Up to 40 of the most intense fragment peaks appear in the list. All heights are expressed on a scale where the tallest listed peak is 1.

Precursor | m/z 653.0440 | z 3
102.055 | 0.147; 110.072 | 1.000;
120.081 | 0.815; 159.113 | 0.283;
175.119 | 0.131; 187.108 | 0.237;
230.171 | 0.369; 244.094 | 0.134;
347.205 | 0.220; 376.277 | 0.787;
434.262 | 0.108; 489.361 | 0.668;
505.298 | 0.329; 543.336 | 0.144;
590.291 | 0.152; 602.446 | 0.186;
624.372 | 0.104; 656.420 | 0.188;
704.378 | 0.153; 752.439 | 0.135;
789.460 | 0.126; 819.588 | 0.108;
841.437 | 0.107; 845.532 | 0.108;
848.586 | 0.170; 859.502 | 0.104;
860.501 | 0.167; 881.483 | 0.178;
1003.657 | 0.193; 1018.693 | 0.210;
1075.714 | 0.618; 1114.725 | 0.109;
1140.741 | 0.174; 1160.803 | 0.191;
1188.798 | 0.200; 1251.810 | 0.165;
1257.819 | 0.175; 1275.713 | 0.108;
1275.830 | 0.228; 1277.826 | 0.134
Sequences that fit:
#1 SVIEQGGIQTVDQLIK(+229.16) (probable)
Modified residues: a TMT 6/10/11-plex tag on K16 | Monoisotopic mass: 1956.1094 Da | Mass error: +0.4 ppm | Source protein: Programmed cell death 6-interacting protein (PDCD6IP, Q8WUM4) | Species: Homo sapiens
Fragment matches: y1 (376.277), y2 (489.361), y3 (602.446), y5 (845.532), b2 (187.108), a2 (159.113), Imm-E (102.055), cleaved tag (230.171)

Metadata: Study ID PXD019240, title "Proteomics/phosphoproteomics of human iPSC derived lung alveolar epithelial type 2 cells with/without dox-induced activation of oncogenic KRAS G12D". Biological source: Homo sapiens. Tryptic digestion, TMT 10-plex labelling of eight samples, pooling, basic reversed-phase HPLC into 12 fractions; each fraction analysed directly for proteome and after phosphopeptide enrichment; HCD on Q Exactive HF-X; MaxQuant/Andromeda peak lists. Experimental condition: strain: iPSC line with NKX2-1 GFP and SFTPC tdTomato reporters; material: iPSC-derived alveolar epithelial type 2 cells; genotype: doxycycline-inducible KRAS G12D in AAVS1; extract: whole proteome; tmt mix: doxycycline vs vehicle. The proteins underwent trypsin digestion. Mass spectrometer: Q Exactive HF-X. Multiply charged fragments may be listed at their singly charged m/z, since the data were charge-deconvoluted.